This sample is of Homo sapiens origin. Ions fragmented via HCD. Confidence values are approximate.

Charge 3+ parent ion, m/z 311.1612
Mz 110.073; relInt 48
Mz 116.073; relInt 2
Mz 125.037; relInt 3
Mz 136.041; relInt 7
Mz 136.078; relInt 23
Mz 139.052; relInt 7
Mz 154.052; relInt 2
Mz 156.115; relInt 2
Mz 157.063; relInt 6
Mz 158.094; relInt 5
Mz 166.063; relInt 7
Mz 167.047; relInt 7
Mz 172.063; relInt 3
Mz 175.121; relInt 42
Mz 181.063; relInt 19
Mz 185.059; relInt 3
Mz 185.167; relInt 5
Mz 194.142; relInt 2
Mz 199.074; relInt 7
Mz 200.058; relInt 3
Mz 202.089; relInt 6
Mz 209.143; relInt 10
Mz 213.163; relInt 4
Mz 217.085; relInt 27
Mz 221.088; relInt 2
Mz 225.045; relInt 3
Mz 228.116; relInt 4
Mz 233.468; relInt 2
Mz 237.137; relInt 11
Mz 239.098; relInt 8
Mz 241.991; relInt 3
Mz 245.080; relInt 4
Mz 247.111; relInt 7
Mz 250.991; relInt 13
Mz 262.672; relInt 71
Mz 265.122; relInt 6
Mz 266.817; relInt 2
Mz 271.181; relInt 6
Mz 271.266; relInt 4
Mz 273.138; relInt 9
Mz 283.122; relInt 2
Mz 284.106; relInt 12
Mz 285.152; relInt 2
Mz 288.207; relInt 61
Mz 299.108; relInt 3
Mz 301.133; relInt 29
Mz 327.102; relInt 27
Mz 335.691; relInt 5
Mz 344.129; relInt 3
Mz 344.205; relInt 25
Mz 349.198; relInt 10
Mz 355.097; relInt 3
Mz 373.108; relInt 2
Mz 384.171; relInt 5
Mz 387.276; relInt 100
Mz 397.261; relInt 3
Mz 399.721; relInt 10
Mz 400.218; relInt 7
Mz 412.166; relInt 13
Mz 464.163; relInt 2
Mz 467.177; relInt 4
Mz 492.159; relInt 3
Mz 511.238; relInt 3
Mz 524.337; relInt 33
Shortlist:
- DEYHVIR (near certain, 99%)
Modified residues: none
Chemical formula: C41H62N12O13
Monoisotopic mass: 930.4559 Da
Precursor error: +6.3 ppm
Bond coverage: 5 of 6
Species: Homo sapiens
Residues the ladder does not order: D1-E2
Annotated peaks:
387.276  y3
262.672  y4++
288.207  y2
110.073  Imm-H
175.121  y1
524.337  y4
301.133  internal YH
217.085  a2
344.205  y5++
136.078  Imm-Y
237.137  internal HV
209.143  internal HV-CO
399.721  y6-H2O++
273.138  internal YH-CO
400.218  y6-NH3++
271.181  y2-NH3
335.691  y5-NH3++
185.167  internal VI-CO
158.094  y1-NH3
245.080  b2
213.163  internal VI
194.142  y3++